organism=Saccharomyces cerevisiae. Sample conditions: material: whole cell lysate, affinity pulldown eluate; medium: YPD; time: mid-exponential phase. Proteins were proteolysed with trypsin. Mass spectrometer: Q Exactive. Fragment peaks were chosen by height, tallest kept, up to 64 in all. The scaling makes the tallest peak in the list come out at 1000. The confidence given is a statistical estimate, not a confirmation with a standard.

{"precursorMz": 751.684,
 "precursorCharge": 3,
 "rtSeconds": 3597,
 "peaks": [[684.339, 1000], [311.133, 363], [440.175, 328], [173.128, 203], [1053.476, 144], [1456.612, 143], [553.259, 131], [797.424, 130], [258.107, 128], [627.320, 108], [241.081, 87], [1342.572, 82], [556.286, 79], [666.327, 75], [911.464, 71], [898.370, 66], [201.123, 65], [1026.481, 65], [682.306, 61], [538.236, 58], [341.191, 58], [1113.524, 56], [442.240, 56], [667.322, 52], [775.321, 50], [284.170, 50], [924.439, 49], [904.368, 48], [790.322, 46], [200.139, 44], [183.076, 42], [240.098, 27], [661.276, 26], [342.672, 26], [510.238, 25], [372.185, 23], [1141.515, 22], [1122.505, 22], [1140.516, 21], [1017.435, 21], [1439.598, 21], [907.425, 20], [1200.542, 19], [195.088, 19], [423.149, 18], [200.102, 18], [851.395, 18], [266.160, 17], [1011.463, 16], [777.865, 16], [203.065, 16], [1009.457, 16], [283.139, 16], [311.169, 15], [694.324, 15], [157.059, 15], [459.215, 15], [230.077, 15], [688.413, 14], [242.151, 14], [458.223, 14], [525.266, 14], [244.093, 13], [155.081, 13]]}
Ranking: {"[-17.0265]-QAQELEKNESSDNIGANTGHK": "99%"}
Modified residues: cyclisation to pyroglutamate on the N-terminus; Molecular formula: C91H145N29O38; Calculated monoisotopic mass: 2252.0305 Da; Intensity explained: 81%; Bonds covered: 17 of 20; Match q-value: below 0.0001; From protein: General amino acid permease AGP1 (AGP1, P25376); Location: 92-112; Organism: Saccharomyces cerevisiae; Precursor neutral mass: 2252.030 Da
Assignments: a2 155.081, b2 183.076, int. GH 195.088, int. AQ 200.102, int. SD 203.065, int. DN 230.077, int. QE-H2O 240.098, int. IGA 242.151, int. NE 244.093, int. QE 258.107, y2-H2O 266.160, a3 283.139, y2 284.170, b3 311.133, y3 341.191, y7++ 342.672, int. EKN 372.185, b4-NH3 423.149, b4 440.175, y4 442.240, int. KNES 459.215, a5 525.266, b5 553.259, y5 556.286, y6 627.320, y7-H2O 666.327, y7-NH3 667.322, b6 682.306, y7 684.339, y15-NH3++ 777.865, y8 797.424, y17++ 907.425, y9 911.464, b8 924.439, y10-NH3 1009.457, y10 1026.481, b9 1053.476, y11 1113.524, b10-H2O 1122.505, b10 1140.516, b10 13C 1141.515, y12 1200.542, b12 1342.572, b13-NH3 1439.598, b13 1456.612